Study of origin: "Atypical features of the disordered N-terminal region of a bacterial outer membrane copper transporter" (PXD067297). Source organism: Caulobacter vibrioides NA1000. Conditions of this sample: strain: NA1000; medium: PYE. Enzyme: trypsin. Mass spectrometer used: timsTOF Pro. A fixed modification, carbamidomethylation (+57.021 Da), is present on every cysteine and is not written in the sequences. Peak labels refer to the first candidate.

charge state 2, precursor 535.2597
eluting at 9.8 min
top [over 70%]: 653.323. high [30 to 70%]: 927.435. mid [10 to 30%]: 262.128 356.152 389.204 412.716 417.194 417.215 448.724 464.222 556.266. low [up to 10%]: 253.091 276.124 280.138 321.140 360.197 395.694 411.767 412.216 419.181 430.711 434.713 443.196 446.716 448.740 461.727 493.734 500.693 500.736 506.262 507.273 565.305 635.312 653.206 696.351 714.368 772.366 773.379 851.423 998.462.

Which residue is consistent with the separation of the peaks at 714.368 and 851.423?
The observed gap, 137.055, agrees with the residue mass of histidine (H), 137.059.

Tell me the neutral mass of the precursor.
Multiplying (m/z − 1.00728) by 2 gives a neutral mass of 1068.505 Da.

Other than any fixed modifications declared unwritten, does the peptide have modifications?
No reportable modification.

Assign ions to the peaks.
[(356.152, "y3 +HAE"), (443.196, "y4 +S"), (556.266, "y5 +I"), (653.323, "y6 +P"), (395.694, "y7^2 +H"), (927.435, "y8 +H"), (464.222, "y8^2"), (998.462, "y9 +A"), (280.138, "b3 +AAH"), (417.194, "b4 +H"), (714.368, "b7 +PIS"), (851.423, "b8 +H"), (461.727, "b9^2 +A"), (635.312, "y6-18"), (772.366, "y7-18"), (262.128, "b3-18"), (696.351, "b7-18"), (417.215, "b8-18^2"), (389.204, "a4")]

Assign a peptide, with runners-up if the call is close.
AAHHPISHAE (prob. 0.99)

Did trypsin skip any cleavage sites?
Count: 0.

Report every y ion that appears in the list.
y3, y4, y5, y6, y7, y8 and y9.